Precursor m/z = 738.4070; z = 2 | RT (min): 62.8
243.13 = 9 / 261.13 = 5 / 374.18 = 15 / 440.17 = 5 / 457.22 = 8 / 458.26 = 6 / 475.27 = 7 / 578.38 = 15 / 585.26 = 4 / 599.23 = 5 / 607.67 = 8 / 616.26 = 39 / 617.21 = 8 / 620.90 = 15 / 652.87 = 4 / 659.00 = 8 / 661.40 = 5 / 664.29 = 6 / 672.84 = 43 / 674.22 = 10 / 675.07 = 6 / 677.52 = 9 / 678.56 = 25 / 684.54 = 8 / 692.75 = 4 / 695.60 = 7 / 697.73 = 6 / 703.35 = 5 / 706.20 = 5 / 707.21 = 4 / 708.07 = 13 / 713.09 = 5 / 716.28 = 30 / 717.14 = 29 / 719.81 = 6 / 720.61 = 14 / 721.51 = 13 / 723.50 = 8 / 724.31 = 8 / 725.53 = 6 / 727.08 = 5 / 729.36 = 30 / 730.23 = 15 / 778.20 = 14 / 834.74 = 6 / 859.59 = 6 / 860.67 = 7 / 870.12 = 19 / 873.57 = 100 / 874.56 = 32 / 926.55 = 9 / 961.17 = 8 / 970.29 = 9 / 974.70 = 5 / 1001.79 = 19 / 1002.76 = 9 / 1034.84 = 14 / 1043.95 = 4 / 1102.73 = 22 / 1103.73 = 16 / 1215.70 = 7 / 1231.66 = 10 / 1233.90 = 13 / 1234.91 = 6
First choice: (+57.02)-ANMTKPVVGFIGGK (confidence 0.65)
Annotation: 873.57 y9+, 874.56 y9+ iso1, 729.36 p-H2O++, 1102.73 y11+ or b10+, 1001.79 y10+, 578.38 y6+, 374.18 b3+ or y4+, 1233.90 y12+, 1002.76 y10+ iso1, 677.52 y7+, 243.13 b2+, 457.22 b4-H2O+, 475.27 b4+, 1234.91 y12+ iso1, 261.13 y3+, 585.26 b5-H2O+

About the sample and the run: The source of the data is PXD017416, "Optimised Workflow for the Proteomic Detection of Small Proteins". Sample from Bacillus subtilis subsp. subtilis str. 168. Sample conditions: strain: 168 trp+; material: cells; extract: Lys-C digest; method: LTQ Orbitrap Elite, CID. How were the ions fragmented? By CID. Expect fragment mass errors of up to 0.5 m/z.